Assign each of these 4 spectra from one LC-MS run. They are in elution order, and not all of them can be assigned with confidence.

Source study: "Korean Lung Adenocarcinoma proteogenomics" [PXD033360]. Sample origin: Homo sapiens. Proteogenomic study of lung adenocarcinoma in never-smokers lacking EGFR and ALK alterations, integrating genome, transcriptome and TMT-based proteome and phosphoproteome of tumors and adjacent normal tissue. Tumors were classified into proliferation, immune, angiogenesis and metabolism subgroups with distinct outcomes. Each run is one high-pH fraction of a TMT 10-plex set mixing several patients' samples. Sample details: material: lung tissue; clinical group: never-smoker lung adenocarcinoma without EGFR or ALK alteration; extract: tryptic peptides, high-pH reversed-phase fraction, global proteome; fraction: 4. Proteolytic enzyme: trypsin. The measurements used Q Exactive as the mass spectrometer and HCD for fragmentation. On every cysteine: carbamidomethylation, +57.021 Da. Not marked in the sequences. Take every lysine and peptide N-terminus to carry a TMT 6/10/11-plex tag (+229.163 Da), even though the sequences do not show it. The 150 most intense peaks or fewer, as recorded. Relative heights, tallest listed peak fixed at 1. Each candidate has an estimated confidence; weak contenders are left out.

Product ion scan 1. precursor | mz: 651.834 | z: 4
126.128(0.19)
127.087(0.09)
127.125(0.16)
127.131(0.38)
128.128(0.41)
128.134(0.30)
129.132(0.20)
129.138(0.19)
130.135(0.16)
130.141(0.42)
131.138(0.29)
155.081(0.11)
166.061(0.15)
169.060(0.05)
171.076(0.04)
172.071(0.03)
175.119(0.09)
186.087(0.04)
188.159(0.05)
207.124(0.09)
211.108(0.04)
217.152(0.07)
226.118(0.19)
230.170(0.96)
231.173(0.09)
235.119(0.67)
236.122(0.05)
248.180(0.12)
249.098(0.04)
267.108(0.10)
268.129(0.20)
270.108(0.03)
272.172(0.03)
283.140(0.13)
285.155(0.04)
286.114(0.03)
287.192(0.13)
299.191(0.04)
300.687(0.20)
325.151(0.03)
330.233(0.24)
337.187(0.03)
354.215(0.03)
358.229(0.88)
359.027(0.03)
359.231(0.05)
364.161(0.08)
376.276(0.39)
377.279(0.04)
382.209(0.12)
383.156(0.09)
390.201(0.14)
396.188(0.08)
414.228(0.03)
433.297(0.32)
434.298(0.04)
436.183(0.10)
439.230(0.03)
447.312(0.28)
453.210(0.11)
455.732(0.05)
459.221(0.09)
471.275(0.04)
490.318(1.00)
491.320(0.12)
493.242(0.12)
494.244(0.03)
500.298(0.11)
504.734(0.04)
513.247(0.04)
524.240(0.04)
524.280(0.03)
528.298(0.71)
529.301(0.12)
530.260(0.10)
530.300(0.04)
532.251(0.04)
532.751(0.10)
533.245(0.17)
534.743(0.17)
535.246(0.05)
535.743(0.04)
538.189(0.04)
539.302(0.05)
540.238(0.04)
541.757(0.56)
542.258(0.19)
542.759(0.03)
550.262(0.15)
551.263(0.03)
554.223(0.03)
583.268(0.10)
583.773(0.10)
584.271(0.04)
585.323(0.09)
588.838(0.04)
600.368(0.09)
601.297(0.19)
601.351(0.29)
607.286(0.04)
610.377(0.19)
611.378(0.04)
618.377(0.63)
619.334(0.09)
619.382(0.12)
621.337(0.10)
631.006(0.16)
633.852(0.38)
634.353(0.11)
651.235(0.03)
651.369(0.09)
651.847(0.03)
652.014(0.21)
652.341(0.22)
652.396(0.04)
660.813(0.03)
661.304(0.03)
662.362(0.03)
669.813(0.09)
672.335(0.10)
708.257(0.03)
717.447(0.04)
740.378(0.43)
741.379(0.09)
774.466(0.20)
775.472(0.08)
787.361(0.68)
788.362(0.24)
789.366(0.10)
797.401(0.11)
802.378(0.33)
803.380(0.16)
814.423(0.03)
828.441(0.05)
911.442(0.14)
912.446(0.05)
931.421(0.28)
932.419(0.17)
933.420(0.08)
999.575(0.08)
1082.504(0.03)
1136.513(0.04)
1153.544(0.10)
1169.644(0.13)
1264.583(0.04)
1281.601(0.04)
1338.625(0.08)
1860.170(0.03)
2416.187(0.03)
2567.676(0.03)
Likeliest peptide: GAP[Oxidation]GPDGNNGAQGPP[Oxidation]GPQGVQGGK (0.75)
Observed mass: 2603.307 Da
Explained peaks: 126.128 is reporter ion | 127.087 is int. GP-CO | 127.125 is reporter ion | 127.131 is reporter ion | 128.128 is reporter ion | 128.134 is reporter ion | 129.132 is reporter ion | 129.138 is reporter ion | 130.135 is reporter ion | 130.141 is reporter ion | 131.138 is reporter ion | 155.081 is int. GP | 171.076 is int. P[Oxidation]G | 172.071 is int. GN | 186.087 is int. QG | 211.108 is int. PP[Oxidation] | 217.152 is y2^2 | 226.118 is int. PQ | 230.170 is whole tag | 231.173 is whole tag isotope | 268.129 is int. P[Oxidation]GP | 270.108 is int. GPD | 283.140 is int. QGP | 285.155 is int. QGV | 286.114 is int. GNN | 287.192 is b1 | 325.151 is int. GPP[Oxidation]G | 330.233 is a2 | 358.229 is b2 | 359.231 is b2 isotope | 376.276 is y1 | 377.279 is y1 isotope | 382.209 is int. PQGV | 383.156 is int. P[Oxidation]GPD | 396.188 is int. QGPP[Oxidation] | 433.297 is y2 | 434.298 is y2 isotope | 453.210 is int. P[Oxidation]GPQG | 471.275 is b3 | 490.318 is y3 | 491.320 is y3 isotope | 493.242 is int. PP[Oxidation]GPQ | 494.244 is int. PP[Oxidation]GPQ isotope | 500.298 is y8^2 | 528.298 is b4 | 529.301 is b4 isotope | 530.300 is b4 2nd isotope | 550.262 is int. PP[Oxidation]GPQG | 551.263 is int. PP[Oxidation]GPQG isotope | 554.223 is int. P[Oxidation]GPDGN | 585.323 is y10^2 | 600.368 is y4-H2O | 601.351 is y4-NH3 | 618.377 is y4 | 619.382 is y4 isotope | 633.852 is y11^2 | 634.353 is y11^2 isotope | 662.362 is y12^2 | 717.447 is y5 | 740.378 is b6 | 741.379 is b6 isotope | 774.466 is y6 | 775.472 is y6 isotope | 797.401 is b7 | 911.442 is b8 | 912.446 is b8 isotope | 999.575 is y8 | 1082.504 is b10 | 1136.513 is b11-NH3 | 1153.544 is b11 | 1169.644 is y10 | 1264.583 is b12-NH3 | 1281.601 is b12 | 1338.625 is b13

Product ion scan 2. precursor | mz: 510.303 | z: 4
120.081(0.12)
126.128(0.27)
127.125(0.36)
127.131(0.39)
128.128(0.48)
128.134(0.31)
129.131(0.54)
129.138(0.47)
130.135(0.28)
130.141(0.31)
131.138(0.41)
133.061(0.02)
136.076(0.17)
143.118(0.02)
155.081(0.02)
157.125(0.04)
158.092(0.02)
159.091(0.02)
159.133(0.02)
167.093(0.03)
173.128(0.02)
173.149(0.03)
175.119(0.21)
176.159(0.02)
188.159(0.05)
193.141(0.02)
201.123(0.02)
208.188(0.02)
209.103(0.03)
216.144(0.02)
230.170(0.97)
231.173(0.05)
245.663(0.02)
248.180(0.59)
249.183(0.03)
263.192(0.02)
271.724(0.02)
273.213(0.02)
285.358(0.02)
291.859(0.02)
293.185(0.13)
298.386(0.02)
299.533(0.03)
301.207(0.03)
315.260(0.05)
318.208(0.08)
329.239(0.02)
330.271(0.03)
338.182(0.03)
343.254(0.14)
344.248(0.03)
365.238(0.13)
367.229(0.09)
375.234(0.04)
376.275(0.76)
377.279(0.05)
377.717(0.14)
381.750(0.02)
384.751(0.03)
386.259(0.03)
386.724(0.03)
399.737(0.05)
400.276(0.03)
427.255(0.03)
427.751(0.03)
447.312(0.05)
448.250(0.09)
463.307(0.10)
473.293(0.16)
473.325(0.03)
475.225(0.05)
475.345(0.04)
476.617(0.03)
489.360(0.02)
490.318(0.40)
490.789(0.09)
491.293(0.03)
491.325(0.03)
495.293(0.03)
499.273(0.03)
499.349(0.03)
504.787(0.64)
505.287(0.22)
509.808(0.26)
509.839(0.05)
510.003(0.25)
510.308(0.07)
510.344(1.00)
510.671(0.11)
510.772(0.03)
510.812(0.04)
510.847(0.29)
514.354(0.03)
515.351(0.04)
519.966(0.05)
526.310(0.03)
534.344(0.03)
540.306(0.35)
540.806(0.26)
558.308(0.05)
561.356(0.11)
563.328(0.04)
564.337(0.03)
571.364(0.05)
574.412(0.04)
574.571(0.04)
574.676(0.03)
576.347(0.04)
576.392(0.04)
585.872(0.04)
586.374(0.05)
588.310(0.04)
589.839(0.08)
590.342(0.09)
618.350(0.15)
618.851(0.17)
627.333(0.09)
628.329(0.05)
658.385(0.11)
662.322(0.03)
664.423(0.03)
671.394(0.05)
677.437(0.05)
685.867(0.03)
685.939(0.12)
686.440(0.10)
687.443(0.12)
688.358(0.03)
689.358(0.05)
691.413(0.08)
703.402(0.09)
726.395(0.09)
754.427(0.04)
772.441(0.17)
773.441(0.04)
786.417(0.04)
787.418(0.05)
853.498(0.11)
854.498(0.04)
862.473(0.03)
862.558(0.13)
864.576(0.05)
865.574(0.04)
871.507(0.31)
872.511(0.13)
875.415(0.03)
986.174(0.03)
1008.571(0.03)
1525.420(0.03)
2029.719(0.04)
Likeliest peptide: AEQITVHAVGIGAANK with an M+1 precursor (0.99)
Modifications: only the fixed ones; Bonds covered: 13 of 15; Observed mass: 2037.183 Da (M+1 peak)
Explained peaks: 126.128 is reporter ion | 127.125 is reporter ion | 127.131 is reporter ion | 128.128 is reporter ion | 128.134 is reporter ion | 129.131 is reporter ion | 129.138 is reporter ion | 130.135 is reporter ion | 130.141 is reporter ion | 131.138 is reporter ion | 230.170 is whole tag | 231.173 is whole tag isotope | 245.663 is y2^2 | 273.213 is a1 | 301.207 is b1 | 338.182 is int. TVH | 376.275 is y1 | 377.279 is y1 isotope | 473.293 is y2-NH3 | 490.318 is y2 | 491.325 is y2 isotope | 504.787 is b7^2 | 505.287 is b7^2 isotope | 540.306 is b8^2 | 540.806 is b8^2 isotope | 558.308 is b3 | 561.356 is y3 | 589.839 is b9^2 | 590.342 is b9^2 isotope | 618.350 is b10^2 | 618.851 is b10^2 isotope | 671.394 is b4 | 703.402 is b12^2 | 754.427 is b5-H2O | 772.441 is b5 | 773.441 is b5 isotope | 853.498 is b6-H2O | 854.498 is b6-H2O isotope | 871.507 is b6 | 872.511 is b6 isotope | 1008.571 is b7

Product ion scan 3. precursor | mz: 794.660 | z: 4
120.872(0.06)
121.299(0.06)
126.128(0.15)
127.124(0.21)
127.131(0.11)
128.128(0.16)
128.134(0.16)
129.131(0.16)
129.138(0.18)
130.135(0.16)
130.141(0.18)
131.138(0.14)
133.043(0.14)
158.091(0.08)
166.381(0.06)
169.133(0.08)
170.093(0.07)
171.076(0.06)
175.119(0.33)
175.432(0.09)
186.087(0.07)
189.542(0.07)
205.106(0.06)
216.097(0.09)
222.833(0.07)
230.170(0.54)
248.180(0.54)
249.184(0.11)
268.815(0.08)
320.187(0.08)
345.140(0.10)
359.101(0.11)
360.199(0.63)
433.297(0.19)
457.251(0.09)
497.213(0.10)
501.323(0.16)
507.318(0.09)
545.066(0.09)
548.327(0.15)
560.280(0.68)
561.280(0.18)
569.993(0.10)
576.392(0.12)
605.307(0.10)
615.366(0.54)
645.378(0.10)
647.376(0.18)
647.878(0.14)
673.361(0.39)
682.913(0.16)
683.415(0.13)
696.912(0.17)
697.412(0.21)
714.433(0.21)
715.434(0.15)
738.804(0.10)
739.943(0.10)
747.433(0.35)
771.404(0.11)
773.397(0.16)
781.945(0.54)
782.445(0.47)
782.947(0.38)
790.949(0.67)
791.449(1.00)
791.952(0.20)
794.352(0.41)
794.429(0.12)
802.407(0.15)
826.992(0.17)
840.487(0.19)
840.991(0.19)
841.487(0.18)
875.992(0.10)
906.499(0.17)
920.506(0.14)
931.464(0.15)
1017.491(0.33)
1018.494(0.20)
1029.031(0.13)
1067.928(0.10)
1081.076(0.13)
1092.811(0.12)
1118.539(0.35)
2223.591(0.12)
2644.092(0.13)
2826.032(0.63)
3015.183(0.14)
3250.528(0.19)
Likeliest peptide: TAVNVPRQPTVTSVCSETSQELAEGQR with an M+2 precursor (0.99)
Modifications: only the fixed ones; Bonds covered: 17 of 26; Observed mass: 3174.611 Da (M+2 peak)
Explained peaks: 126.128 is reporter ion | 127.124 is reporter ion | 127.131 is reporter ion | 128.128 is reporter ion | 128.134 is reporter ion | 129.131 is reporter ion | 129.138 is reporter ion | 130.135 is reporter ion | 130.141 is reporter ion | 131.138 is reporter ion | 133.043 is imm(C(cam)) | 158.091 is y1-NH3 | 175.119 is y1 | 186.087 is int. GQ | 216.097 is int. SQ | 230.170 is whole tag | 345.140 is int. SQE | 360.199 is y3 | 501.323 is b3 | 548.327 is b8^2 | 560.280 is y5 | 561.280 is y5 isotope | 615.366 is b4 | 647.376 is b10^2 | 647.878 is b10^2 isotope | 673.361 is y6 | 696.912 is b11^2 | 697.412 is b5-NH3 | 714.433 is b5 | 715.434 is b5 isotope | 747.433 is b12^2 | 781.945 is b13-H2O^2 | 782.445 is b13-H2O^2 isotope | 782.947 is b13-H2O^2 2nd isotope | 790.949 is b13^2 | 791.449 is b13^2 isotope | 791.952 is b13^2 2nd isotope | 802.407 is y7 | 840.487 is b14^2 | 840.991 is b14^2 isotope | 841.487 is b14^2 2nd isotope | 920.506 is b15^2 | 1017.491 is y9 | 1018.494 is y9 isotope | 1118.539 is y10

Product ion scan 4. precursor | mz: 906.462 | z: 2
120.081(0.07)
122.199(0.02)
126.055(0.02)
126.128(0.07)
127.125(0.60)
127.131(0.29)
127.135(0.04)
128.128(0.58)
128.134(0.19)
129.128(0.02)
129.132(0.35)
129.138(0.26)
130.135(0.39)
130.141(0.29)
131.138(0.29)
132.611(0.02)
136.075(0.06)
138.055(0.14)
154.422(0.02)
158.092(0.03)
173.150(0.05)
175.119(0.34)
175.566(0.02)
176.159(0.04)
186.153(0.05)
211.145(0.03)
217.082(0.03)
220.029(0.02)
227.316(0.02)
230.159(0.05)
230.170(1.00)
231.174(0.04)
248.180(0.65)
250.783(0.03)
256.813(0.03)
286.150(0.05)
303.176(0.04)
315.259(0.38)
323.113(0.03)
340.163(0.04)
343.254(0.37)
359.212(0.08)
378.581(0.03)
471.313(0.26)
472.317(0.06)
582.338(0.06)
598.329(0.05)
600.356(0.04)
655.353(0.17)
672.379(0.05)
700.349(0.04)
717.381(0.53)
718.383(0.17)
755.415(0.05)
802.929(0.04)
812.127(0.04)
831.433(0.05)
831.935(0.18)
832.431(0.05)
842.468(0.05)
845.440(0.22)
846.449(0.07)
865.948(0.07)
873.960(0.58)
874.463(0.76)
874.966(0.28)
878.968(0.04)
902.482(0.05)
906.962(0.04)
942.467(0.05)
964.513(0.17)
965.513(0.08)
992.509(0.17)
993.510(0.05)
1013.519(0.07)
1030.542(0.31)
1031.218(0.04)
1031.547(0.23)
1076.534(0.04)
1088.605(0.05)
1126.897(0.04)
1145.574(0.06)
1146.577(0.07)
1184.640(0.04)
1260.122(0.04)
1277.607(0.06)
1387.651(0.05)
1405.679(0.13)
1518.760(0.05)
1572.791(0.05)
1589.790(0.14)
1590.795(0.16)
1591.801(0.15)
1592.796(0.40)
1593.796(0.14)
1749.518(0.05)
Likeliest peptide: IQMDQFM[Oxidation]QQLQR with an M+1 precursor (0.99)
Modifications: oxidation on M7; Bonds covered: 8 of 11; Observed mass: 1810.909 Da (M+1 peak)
Explained peaks: 120.081 is imm(F) | 126.128 is reporter ion | 127.125 is reporter ion | 127.131 is reporter ion | 127.135 is reporter ion | 128.128 is reporter ion | 128.134 is reporter ion | 129.128 is reporter ion | 129.132 is reporter ion | 129.138 is reporter ion | 130.135 is reporter ion | 130.141 is reporter ion | 131.138 is reporter ion | 158.092 is y1-NH3 | 175.119 is y1 | 230.170 is whole tag | 231.174 is whole tag isotope | 286.150 is y2-NH3 | 303.176 is y2 | 315.259 is a1 | 343.254 is b1 | 471.313 is b2 | 472.317 is b2 isotope | 655.353 is y5-NH3 | 672.379 is y5 | 700.349 is b4-NH3 | 717.381 is b4 | 718.383 is b4 isotope | 755.415 is y6-CH4SO | 845.440 is b5 | 846.449 is b5 isotope | 873.960 is precursor-CH4SO^2 | 874.463 is precursor-CH4SO^2 isotope | 874.966 is precursor-CH4SO^2 2nd isotope | 902.482 is y7-CH4SO | 964.513 is a6 | 965.513 is a6 isotope | 992.509 is b6 | 993.510 is b6 isotope | 1030.542 is y8-CH4SO | 1031.547 is y8-CH4SO isotope | 1145.574 is y9-CH4SO | 1146.577 is y9-CH4SO isotope